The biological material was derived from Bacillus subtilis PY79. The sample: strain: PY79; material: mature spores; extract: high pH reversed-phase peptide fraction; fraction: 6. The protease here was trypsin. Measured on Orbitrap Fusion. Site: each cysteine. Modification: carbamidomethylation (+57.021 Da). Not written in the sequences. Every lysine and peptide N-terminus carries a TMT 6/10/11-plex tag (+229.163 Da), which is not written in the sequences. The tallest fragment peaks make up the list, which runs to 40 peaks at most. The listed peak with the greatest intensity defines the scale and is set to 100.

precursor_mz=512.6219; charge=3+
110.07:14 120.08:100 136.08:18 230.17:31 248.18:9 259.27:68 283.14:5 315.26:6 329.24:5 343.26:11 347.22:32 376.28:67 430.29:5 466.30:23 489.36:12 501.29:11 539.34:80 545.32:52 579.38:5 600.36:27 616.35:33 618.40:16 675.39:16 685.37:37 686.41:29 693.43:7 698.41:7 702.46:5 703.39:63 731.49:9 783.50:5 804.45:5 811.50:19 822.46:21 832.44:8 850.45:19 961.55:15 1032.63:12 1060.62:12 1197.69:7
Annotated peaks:
  376.28 y1
  539.34 y2
  686.41 y3
  343.26 b1
  430.29 b2
  545.32 b3
  616.35 b4
  703.39 b5
  850.45 b6
  685.37 b5-H2O
  832.44 b6-H2O
  315.26 a1
  675.39 a5
  822.46 a6
  120.08 immonium F
  136.08 immonium Y
  230.17 whole tag
Rank 1: LSDASFFYK (firm, 99%)
Molecular formula: C68[13C]8H112N12[15N]2O19; Calculated mass: 1534.8437 Da; Error: +0.1 ppm; Share of listed intensity explained: 64%; Cleavages seen: 8 of 8; Protein match: Glycine--tRNA ligase beta subunit (glyS, P54381); Location: 324-332; Species: Bacillus subtilis; Order not fixed by the main ion series: none
Probable co-eluting peptide: VHINILEIK [z=3] - b2 466.30, y2 489.36, b3 579.38, y3 618.40, b4 693.43, y4 731.49